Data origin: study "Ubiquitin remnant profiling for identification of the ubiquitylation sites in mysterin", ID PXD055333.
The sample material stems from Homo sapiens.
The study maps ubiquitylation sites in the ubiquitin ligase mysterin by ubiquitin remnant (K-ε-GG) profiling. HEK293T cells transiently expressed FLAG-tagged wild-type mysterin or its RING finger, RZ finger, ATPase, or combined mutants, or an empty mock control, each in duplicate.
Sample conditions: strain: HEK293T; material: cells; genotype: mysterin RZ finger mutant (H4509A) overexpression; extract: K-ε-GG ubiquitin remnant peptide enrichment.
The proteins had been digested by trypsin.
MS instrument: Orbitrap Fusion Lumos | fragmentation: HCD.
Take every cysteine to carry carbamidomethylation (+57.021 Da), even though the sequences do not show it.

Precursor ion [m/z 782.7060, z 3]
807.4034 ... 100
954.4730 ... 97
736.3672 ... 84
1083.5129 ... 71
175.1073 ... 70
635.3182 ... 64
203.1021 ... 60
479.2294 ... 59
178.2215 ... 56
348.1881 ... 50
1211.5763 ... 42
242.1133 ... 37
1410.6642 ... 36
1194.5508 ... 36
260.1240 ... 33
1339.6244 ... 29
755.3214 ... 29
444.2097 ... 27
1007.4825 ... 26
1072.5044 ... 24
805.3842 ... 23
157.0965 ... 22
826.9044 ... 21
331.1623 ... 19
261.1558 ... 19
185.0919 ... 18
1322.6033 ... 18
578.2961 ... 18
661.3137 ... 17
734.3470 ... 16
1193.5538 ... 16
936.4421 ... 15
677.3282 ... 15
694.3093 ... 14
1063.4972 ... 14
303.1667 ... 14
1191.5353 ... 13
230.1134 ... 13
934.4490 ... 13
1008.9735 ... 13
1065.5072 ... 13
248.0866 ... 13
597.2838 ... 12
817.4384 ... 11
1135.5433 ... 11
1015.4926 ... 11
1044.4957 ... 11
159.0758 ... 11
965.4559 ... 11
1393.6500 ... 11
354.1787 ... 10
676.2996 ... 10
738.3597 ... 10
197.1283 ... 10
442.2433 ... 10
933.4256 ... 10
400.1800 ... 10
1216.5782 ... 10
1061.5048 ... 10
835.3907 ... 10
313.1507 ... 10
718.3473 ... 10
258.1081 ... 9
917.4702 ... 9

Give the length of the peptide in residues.
21 residues long.

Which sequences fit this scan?
TTGASFEK[GG]AQQEFATGVMSNK, 0.99

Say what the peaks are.
mz,ion
157.0965,int GV
159.0758,int TG
175.1073,a2
185.0919,b2-H2O
203.1021,b2
230.1134,int TGA
242.1133,b3-H2O
258.1081,int QE
260.1240,b3
261.1558,y2
303.1667,a4
313.1507,b4-H2O
331.1623,b4
348.1881,y3
400.1800,b5-H2O
442.2433,int K[GG]AQ
479.2294,y4
578.2961,y5
597.2838,y11-H2O++
635.3182,y6
661.3137,y12-H2O++
676.2996,b7-H2O
694.3093,b7
718.3473,y7-H2O
736.3672,y7
807.4034,y8
826.9044,y14++
934.4490,b17++
936.4421,b8
954.4730,y9
1007.4825,b9
1063.4972,y19-H2O++
1065.5072,y10-H2O
1072.5044,y19++
1083.5129,y10
1135.5433,b10
1193.5538,y11-H2O
1194.5508,y11-NH3
1211.5763,y11
1322.6033,y12-NH3
1339.6244,y12
1393.6500,y13-NH3
1410.6642,y13

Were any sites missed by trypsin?
Zero missed sites.

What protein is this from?
Secretory carrier-associated membrane protein 1 (SCAMP1, O15126), residues 291 to 311.